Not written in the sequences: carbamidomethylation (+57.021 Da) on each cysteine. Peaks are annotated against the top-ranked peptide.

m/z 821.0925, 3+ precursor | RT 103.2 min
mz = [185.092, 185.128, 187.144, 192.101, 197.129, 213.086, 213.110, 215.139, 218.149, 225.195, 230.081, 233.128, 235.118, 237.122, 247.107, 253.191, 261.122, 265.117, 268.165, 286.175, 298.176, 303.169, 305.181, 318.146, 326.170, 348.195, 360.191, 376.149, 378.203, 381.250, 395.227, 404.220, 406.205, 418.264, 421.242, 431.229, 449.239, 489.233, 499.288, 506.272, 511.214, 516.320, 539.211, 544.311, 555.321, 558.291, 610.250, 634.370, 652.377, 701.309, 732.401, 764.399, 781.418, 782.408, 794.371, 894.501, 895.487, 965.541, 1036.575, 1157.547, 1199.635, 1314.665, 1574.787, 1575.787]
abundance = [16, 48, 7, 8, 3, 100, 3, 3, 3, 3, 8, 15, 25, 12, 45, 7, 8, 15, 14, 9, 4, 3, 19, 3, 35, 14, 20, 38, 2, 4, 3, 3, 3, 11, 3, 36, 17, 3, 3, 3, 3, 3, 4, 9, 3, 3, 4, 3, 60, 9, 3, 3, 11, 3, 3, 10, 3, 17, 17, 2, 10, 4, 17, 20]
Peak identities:
mz,ion
218.149,y2
305.181,y3
418.264,y4
555.321,y5
652.377,y6
781.418,y7
894.501,y8
965.541,y9
1036.575,y10
1199.635,y11
1314.665,y12
1574.787,y14
185.128,b2
348.195,b3
449.239,b4
634.370,y6-H2O
764.399,y7-NH3
431.229,b4-H2O
544.311,b5-H2O
421.242,a4
326.170,internal LPD
360.191,internal IYT-H2O
376.149,internal PYD
378.203,internal IYT
489.233,internal DLPY
506.272,internal PHISA
539.211,internal PYDY
610.250,internal PYDYA
701.309,internal PDLPYD
1575.787,y14+i
Match: AIYTLPDLPYDYAALEPHISAK - near certain, 99%
Formula: C116H173N25O34
Monoisotopic mass: 2460.2577 Da
Matched intensity: 56%
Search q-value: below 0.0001

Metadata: Organism: Microbacterium sp. LEw-1055. Experimental condition: strain: Viu22. Proteolysis was carried out with trypsin. Acquisition was done on Q Exactive HF.